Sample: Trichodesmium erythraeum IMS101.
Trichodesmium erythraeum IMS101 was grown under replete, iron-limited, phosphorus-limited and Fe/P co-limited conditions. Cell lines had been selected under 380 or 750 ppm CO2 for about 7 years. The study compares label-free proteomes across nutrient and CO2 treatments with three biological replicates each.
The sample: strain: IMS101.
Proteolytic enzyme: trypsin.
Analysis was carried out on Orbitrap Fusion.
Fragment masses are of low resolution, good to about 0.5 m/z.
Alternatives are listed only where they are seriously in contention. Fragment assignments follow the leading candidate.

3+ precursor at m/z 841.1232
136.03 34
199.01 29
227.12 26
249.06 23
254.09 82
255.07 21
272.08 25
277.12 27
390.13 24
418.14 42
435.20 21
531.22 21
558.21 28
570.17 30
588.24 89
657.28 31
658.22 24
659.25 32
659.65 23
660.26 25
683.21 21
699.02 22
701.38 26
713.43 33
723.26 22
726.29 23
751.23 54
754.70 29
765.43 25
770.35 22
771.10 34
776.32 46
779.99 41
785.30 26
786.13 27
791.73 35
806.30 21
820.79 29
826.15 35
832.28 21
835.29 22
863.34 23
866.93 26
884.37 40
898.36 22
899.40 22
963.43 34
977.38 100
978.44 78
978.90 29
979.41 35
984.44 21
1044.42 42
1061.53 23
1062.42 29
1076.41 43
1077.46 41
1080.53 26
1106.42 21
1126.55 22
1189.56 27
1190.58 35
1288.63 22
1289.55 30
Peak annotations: Imm-Y at 136.03; b(3)-H2O at 254.09; b(3) at 272.08; y(4) at 418.14; b(4) at 435.20; y(5) at 531.22; y(6)-H2O at 570.17; y(6) at 588.24; y(7) at 659.25; b(13) 2+ at 723.26; y(8) at 806.30; precursor-H2O 3+ at 835.29; y(9) at 863.34; y(11) at 977.38; y(11) isotope at 978.44; y(21) 2+ at 1044.42; y(12) at 1076.41; a(10) at 1106.42; y(13) at 1189.56; y(14) at 1288.63
First choice: ASIYLQSPHHVVIVGGGFAGLEAAK (99%)
Mass error: -0.4 ppm | Intensity explained: 39% | Source protein: NADH:ubiquinone reductase (non-electrogenic) (Tery_2062, Q113M1) | Organism: Trichodesmium erythraeum | Measured neutral mass: 2520.348 Da